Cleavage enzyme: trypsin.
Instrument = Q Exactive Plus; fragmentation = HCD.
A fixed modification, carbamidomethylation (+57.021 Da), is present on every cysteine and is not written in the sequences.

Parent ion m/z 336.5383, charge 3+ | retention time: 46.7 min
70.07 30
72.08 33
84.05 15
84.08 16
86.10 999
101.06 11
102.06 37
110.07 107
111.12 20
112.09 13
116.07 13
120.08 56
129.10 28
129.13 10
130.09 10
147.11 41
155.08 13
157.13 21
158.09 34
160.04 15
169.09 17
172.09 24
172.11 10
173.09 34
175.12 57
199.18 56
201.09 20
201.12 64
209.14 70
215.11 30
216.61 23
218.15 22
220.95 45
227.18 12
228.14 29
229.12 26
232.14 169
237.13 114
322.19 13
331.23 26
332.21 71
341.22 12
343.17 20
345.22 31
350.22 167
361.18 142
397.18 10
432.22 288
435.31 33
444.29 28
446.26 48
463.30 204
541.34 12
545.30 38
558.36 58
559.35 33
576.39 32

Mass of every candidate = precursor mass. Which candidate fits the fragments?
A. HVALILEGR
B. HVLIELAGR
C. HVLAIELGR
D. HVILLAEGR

It is D, HVILLAEGR. b and y ions that find a matching peak: 4 for A, 6 for B, 5 for C and 10 for D.

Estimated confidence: 0.99
Fragment annotation:
immonium L/I: 86.10
y4: 432.22
b4: 463.30
y2: 232.14
b3: 350.22
y3: 361.18
b2: 237.13
immonium H: 110.07
b3-H2O: 332.21
a2: 209.14
y1: 175.12
int(IL-CO): 199.18
y5: 545.30
immonium E: 102.06
y1-NH3: 158.09
int(AE-CO): 173.09
a4: 435.31
immonium V: 72.08
b5: 576.39
y2-NH3: 215.11
y3-H2O(2+): 172.09
y4(2+): 216.61
y3-H2O: 343.17
int(AE): 201.09
immonium E-H2O: 84.05
immonium R-NH3: 112.09
int(IL): 227.18